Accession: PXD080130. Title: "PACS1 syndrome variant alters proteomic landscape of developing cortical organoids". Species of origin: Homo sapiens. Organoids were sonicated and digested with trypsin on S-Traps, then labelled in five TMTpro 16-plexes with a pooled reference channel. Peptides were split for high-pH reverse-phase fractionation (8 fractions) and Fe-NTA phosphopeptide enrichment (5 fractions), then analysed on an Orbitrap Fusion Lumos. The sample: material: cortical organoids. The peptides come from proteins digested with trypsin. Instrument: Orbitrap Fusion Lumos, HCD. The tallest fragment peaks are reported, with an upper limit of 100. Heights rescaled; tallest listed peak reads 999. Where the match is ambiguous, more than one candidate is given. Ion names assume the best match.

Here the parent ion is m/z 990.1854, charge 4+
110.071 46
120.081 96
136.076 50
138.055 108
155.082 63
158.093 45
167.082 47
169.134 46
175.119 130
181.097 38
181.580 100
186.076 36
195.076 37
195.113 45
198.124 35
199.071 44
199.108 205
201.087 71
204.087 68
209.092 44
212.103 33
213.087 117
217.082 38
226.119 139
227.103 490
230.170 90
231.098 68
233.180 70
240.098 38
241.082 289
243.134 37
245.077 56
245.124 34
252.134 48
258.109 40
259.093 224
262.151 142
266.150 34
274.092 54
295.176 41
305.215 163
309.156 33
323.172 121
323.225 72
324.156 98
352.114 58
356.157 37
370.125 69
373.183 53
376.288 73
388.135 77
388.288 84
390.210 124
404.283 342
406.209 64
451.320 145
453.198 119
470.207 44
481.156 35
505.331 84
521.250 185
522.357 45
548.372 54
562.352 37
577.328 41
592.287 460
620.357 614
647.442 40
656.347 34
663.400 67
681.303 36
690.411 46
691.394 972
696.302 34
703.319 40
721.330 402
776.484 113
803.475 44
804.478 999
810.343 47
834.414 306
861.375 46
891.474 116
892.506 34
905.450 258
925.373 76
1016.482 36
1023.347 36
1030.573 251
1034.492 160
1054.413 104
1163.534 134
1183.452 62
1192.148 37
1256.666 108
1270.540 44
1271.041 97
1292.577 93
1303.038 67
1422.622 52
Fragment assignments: {"804.478": "b_5", "691.394": "b_4", "620.357": "b_3", "227.103": "PE internal", "592.287": "y_5", "721.330": "y_6", "404.283": "b_1", "834.414": "y_7", "241.082": "EE-H2O internal", "905.450": "y_8", "1030.573": "b_7", "259.093": "EE internal", "199.108": "PE-CO internal", "521.250": "y_4", "305.215": "cleaved tag", "1034.492": "y_9", "262.151": "y_2", "226.119": "PGA internal", "1163.534": "y_10", "175.119": "y_1", "390.210": "y_3", "323.172": "PPGA internal", "453.198": "PEPE internal", "776.484": "a_5", "1256.666": "b_9", "324.156": "PEP internal", "1292.577": "y_11", "505.331": "b_2", "388.135": "EEE internal", "376.288": "a_1", "201.087": "EA internal", "370.125": "EEE-H2O internal", "231.098": "EE-CO internal", "663.400": "a_4", "155.082": "PG internal", "245.077": "ED internal", "373.183": "y_3-NH3", "252.134": "PPG internal", "158.093": "y_1-NH3", "195.113": "PP internal", "199.071": "TD-H2O internal", "209.092": "PE-H2O internal", "470.207": "PPGAM[Oxidation] internal", "703.319": "y_6-H2O", "217.082": "TD internal", "243.134": "LE internal", "1016.482": "y_9-H2O", "245.124": "y_2-NH3"}
Call: [TMTpro]-VTDALPEPEPPGAM[Oxidation]AAS[Phospho]EDEEEEEEALEAMQSR
Probability correct: 0.99
Modifications: a TMTpro tag on the N-terminus, oxidation on M14 and phosphorylation on S17
Formula: C154[13C]7H255N38[15N]2O69PS2
Precursor error: +2.4 ppm
Cleavages seen: 18 of 32
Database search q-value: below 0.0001
Source protein: Charged multivesicular body protein 3 (CHMP3, Q9Y3E7)
Residues: 184-216
Measured neutral mass: 3956.712 Da
Order not shown by the fragments: P6-E7, P8-E9, P10-E22